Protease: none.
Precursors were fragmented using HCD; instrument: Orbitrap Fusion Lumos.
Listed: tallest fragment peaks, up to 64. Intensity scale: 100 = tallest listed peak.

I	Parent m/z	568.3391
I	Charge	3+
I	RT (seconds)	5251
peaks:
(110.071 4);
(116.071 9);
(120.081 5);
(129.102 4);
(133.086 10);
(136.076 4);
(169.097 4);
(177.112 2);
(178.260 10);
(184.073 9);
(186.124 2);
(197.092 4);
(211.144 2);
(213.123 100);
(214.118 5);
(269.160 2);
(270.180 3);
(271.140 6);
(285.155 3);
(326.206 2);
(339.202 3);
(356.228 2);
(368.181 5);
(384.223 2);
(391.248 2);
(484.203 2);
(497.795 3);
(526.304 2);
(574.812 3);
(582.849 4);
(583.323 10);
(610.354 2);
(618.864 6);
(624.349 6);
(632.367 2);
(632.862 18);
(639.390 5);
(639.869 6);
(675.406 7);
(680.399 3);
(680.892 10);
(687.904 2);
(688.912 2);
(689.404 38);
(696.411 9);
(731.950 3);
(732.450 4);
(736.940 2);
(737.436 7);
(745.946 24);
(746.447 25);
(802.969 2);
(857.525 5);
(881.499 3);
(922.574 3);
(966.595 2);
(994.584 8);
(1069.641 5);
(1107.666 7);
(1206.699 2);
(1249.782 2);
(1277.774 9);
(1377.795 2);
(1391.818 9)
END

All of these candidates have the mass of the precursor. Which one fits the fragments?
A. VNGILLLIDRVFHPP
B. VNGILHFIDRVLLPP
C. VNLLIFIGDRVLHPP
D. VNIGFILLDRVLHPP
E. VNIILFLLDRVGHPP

B
Series b and y, matched ions: 8 for A, 14 for B, 6 for C, 6 for D and 6 for E.

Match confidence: 99%
Peaks accounted for: [(116.071, "y1"), (213.123, "y2"), (326.206, "y3"), (922.574, "y8"), (1069.641, "y9"), (1206.699, "y10"), (214.118, "b2"), (271.140, "b3"), (384.223, "b4"), (583.323, "b10 2+"), (632.862, "b11 2+"), (1377.795, "b12"), (689.404, "b12 2+"), (745.946, "b13 2+"), (197.092, "b2-NH3"), (574.812, "b10-NH3 2+"), (624.349, "b11-NH3 2+"), (680.399, "b12-H2O 2+"), (680.892, "b12-NH3 2+"), (736.940, "b13-H2O 2+"), (737.436, "b13-NH3 2+"), (186.124, "a2"), (356.228, "a4"), (211.144, "int LP"), (285.155, "int NGI"), (110.071, "H immonium"), (120.081, "F immonium"), (746.447, "b13 2+ isotope")]